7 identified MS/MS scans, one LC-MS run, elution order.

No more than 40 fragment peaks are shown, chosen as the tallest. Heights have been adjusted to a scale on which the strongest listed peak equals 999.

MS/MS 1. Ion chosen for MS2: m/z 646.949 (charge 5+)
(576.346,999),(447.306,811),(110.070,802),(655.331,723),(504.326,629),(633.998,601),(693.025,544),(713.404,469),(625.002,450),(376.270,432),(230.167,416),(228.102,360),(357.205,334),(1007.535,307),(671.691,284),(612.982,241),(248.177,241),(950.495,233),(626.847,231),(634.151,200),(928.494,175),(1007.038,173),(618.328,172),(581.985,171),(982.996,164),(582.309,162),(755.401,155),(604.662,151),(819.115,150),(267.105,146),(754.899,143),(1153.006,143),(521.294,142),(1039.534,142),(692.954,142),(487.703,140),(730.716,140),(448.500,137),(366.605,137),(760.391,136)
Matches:
1) [+229.1629]-K[+229.1629]M[+15.9949]NASERELAAC[+57.0215]QLLISQHEAK[+229.1629] (probable)
Chemical formula: C129[13C]12H239N36[15N]3O42S2 | Share of listed intensity explained: 51% | Order not shown by the fragments: K1-Q13, S17-Q18
Peak identities:
- 376.270: y1+
- 447.306: y2+
- 576.346: y3+
- 713.404: y4+
- 357.205: y4++
- 928.494: y6+
- 521.294: y7++
- 655.331: b13+++
- 693.025: b14+++
- 730.716: b15+++
- 634.151: p-CH4SO^5
- 267.105: internal HE
- 110.070: H immonium
- 230.167: tag ion

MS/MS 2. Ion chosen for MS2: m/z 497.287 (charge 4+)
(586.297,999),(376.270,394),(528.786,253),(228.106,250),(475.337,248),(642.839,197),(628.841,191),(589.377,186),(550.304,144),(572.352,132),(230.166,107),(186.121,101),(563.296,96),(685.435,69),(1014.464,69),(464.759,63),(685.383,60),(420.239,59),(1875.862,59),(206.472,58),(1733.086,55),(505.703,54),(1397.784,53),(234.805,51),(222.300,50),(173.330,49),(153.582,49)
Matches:
1) [+229.1629]-HLREYQDLLNVK[+229.1629] (secure)
Chemical formula: C84[13C]8H150N22[15N]2O24 | Share of listed intensity explained: 65% | Order not shown by the fragments: H1-Y5
Peak identities:
- 376.270: y1+
- 475.337: y2+
- 589.377: y3+
- 464.759: b5++
- 528.786: b6++
- 586.297: b7++
- 642.839: b8++
- 572.352: y3-NH3+
- 685.435: y4-NH3+
- 230.166: tag ion

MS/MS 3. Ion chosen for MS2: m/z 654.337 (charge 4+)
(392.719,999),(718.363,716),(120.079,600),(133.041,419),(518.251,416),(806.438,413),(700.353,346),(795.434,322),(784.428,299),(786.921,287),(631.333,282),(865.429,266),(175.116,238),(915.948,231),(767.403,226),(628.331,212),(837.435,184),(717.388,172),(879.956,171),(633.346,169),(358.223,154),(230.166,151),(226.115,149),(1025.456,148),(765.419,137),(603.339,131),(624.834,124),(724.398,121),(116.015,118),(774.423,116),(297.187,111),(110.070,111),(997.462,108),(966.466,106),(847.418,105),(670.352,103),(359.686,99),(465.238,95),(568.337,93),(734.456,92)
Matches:
1) [+229.1629]-QC[+57.0215]LSFC[+57.0215]PAGVPIRDPNIRER (probable)
Chemical formula: C109[13C]4H185N34[15N]O32S2 | Share of listed intensity explained: 77% | Species: Mus musculus | Order not shown by the fragments: P7-V10, P11-D14, P15-E19
Peak identities:
- 175.116: y1+
- 784.428: y6+
- 392.719: y6++
- 633.346: y10++
- 795.434: y14++
- 358.223: b1+
- 518.251: b2+
- 631.333: b3+
- 718.363: b4+
- 865.429: b5+
- 1025.456: b6+
- 915.948: b14++
- 670.352: y5-NH3+
- 767.403: y6-NH3+
- 624.834: y10-NH3++
- 786.921: y14-NH3++
- 700.353: b4-H2O+
- 847.418: b5-H2O+
- 603.339: a3+
- 837.435: a5+
- 997.462: a6+
- 226.115: internal PAG
- 120.079: F immonium
- 133.041: C(cam) immonium
- 230.166: tag ion

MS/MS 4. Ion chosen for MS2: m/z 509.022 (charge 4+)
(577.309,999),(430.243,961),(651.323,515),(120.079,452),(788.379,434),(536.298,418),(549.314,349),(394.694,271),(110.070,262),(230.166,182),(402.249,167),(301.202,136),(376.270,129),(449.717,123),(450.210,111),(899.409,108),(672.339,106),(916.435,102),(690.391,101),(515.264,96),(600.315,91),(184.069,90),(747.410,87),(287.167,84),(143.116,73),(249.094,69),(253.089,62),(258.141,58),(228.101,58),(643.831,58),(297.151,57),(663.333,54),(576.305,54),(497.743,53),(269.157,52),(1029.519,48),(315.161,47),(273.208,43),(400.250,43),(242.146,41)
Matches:
1) [+229.1629]-AEFLGSGLLQHDC[+57.0215]K[+229.1629] (secure)
Chemical formula: C84[13C]8H147N21[15N]2O26S | Share of listed intensity explained: 91% | Species: Mus musculus | Order not shown by the fragments: G7-L8
Peak identities:
- 376.270: y1+
- 536.298: y2+
- 651.323: y3+
- 788.379: y4+
- 394.694: y4++
- 916.435: y5+
- 1029.519: y6+
- 515.264: y6++
- 600.315: y8++
- 643.831: y9++
- 672.339: y10++
- 301.202: b1+
- 430.243: b2+
- 577.309: b3+
- 690.391: b4+
- 747.410: b5+
- 899.409: y5-NH3+
- 449.717: y5-H2O++
- 450.210: y5-NH3++
- 663.333: y10-H2O++
- 273.208: a1+
- 402.249: a2+
- 549.314: a3+
- 242.146: internal LQ
- 253.089: internal HD
- 258.141: internal LGS
- 315.161: internal LGSG
- 110.070: H immonium
- 120.079: F immonium
- 230.166: tag ion

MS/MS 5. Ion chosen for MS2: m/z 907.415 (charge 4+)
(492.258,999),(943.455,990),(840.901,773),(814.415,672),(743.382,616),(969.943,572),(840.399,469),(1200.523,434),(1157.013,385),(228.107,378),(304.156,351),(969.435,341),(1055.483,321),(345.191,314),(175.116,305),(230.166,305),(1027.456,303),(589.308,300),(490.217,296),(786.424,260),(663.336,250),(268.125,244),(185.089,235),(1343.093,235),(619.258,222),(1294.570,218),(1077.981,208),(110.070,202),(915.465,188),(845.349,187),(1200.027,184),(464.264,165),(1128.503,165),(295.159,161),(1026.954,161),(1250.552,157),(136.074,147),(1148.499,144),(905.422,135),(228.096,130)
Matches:
1) [+229.1629]-DFPPGAEPSTSGTTDEEPEELRPLPEEGEER (secure)
Chemical formula: C151[13C]4H237N38[15N]O61 | Share of listed intensity explained: 77% | Species: Mus musculus | Order not shown by the fragments: P4-G5, P8-S9, S11-T14, P18-R22, P23-L24, P25-E26, G28-E29
Peak identities:
- 175.116: y1+
- 304.156: y2+
- 490.217: y4+
- 619.258: y5+
- 845.349: y7+
- 1055.483: y9+
- 840.399: y14++
- 969.435: y16++
- 1026.954: y17++
- 1200.027: y21++
- 1250.552: y22++
- 345.191: b1+
- 492.258: b2+
- 589.308: b3+
- 743.382: b5+
- 814.415: b6+
- 943.455: b7+
- 464.264: a2+
- 786.424: a6+
- 915.465: a7+
- 185.089: internal PS
- 230.166: tag ion
- 840.901: y14++ M+1
- 969.943: y16++ M+1
- 1027.456: y17++ M+1
- 1200.523: y21++ M+1

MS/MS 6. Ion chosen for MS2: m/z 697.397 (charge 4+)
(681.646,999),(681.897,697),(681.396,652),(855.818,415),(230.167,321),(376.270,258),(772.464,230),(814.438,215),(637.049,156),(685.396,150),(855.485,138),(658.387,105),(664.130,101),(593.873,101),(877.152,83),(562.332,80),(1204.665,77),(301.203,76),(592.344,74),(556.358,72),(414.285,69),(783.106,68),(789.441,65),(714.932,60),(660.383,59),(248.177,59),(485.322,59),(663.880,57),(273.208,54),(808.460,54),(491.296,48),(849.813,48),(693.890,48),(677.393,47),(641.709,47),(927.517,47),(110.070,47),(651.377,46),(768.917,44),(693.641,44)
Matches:
1) [+229.1629]-ALAAEEIRQM[+15.9949]LEGK[+229.1629]PLADK[+229.1629] (secure)
Chemical formula: C114[13C]12H215N28[15N]3O36S | Share of listed intensity explained: 71% | Species: Mus musculus | Order not shown by the fragments: R8-M10, L11-E12, G13-K14, P15-L16
Peak identities:
- 376.270: y1+
- 491.296: y2+
- 562.332: y3+
- 772.464: y5+
- 593.873: y7++
- 714.932: y9++
- 658.387: y13+++
- 301.203: b1+
- 414.285: b2+
- 485.322: b3+
- 556.358: b4+
- 685.396: b5+
- 814.438: b6+
- 927.517: b7+
- 273.208: a1+
- 681.396: p-CH4SO++++
- 230.167: tag ion
- 681.646: p-CH4SO++++ M+1
- 681.897: p-CH4SO++++ M+2

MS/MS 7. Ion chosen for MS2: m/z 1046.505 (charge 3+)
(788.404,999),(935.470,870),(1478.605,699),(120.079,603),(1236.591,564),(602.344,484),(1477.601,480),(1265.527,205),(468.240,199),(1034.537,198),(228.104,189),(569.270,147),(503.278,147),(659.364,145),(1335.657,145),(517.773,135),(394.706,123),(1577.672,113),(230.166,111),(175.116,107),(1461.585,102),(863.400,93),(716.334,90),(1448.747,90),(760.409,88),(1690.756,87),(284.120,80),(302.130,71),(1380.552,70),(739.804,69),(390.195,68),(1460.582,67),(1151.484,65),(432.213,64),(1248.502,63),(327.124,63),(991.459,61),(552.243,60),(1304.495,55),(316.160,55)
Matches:
1) [+229.1629]-C[+57.0215]LVGEFVSDVLLVPDNC[+57.0215]QFFHQER (secure)
Chemical formula: C137[13C]4H214N35[15N]O41S2 | Share of listed intensity explained: 87% | Order not shown by the fragments: S8-D9, L12-V13, Q22-E23
Peak identities:
- 175.116: y1+
- 432.213: y3+
- 569.270: y4+
- 716.334: y5+
- 863.400: y6+
- 991.459: y7+
- 1151.484: y8+
- 1265.527: y9+
- 1380.552: y10+
- 1477.601: y11+
- 390.195: b1+
- 503.278: b2+
- 602.344: b3+
- 659.364: b4+
- 788.404: b5+
- 935.470: b6+
- 1034.537: b7+
- 1236.591: b9+
- 1335.657: b10+
- 1448.747: b11+
- 552.243: y4-NH3+
- 1248.502: y9-NH3+
- 1460.582: y11-NH3+
- 760.409: a5+
- 284.120: internal VSD-H2O
- 302.130: internal VSD
- 327.124: internal PDN
- 120.079: F immonium
- 230.166: tag ion
- 1461.585: y11-NH3+ M+1
- 1478.605: y11+ M+1

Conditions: Material from Mus musculus was analysed. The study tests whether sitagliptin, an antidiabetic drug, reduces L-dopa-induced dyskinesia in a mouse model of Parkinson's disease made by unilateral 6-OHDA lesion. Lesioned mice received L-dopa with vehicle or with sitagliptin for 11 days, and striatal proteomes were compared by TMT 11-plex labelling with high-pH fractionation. Digestion was done with trypsin. These are HCD spectra acquired on Orbitrap Exploris 240.